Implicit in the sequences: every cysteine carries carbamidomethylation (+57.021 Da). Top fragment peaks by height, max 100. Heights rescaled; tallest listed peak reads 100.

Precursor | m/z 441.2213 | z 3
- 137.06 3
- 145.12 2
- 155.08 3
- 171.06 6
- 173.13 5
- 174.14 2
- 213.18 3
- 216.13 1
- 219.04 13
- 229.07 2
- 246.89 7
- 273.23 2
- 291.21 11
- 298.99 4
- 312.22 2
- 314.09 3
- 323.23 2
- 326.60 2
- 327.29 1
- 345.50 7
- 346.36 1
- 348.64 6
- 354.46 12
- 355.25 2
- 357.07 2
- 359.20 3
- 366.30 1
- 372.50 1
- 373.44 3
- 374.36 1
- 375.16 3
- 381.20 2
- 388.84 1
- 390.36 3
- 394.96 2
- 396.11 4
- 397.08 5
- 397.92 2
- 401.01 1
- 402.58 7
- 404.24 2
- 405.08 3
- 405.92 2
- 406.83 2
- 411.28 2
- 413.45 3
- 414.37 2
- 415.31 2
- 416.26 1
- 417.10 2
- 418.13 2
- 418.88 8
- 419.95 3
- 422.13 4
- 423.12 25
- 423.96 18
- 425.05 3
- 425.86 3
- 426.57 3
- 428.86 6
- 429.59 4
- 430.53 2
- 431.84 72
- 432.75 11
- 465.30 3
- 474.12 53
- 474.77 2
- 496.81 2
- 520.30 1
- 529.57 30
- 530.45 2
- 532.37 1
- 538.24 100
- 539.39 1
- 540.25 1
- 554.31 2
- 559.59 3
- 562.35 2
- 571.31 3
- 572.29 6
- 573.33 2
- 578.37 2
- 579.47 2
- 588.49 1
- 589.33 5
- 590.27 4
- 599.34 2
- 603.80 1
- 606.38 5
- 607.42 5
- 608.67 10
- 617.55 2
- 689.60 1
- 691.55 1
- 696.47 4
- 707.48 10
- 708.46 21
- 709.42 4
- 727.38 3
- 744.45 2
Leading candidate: DMQGSNQVGNK[+8.0142]K[+8.0142] - 98%
Elemental formula: C39[13C]12H88N14[15N]4O20S
Calculated mass: 1320.6427 Da
Mass error: -0.5 ppm
Matched intensity: 48%
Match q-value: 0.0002
Protein match: ATP-dependent Clp protease ATP-binding subunit ClpL (clpL, Q99R88)
Residues: 20-31
Protein's organism: Staphylococcus aureus
Neutral mass: 1320.642 Da
Order not shown by the fragments: D1-M2, S5-G9
Annotated peaks: 155.08 [y1] | 291.21 [y2] | 405.08 [y3] | 474.12 [y9(2+)] | 538.24 [y10(2+)] | 246.89 [b2] | 431.84 [b4] | 219.04 [a2] | 529.57 [y10-18(2+) or y10-17(2+)] | 432.75 [b4+i]

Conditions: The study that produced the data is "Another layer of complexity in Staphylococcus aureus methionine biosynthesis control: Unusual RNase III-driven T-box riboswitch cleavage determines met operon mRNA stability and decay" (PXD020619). Sampled organism(s): Staphylococcus aureus subsp. aureus str. Newman. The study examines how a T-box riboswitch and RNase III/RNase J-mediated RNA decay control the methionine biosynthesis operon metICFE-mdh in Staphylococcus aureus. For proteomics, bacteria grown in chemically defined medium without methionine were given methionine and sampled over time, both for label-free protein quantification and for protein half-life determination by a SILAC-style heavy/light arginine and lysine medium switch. Enzymatic digestion was performed using trypsin. Precursor fragmentation: CID. Fragment m/z values are accurate only to about 0.5.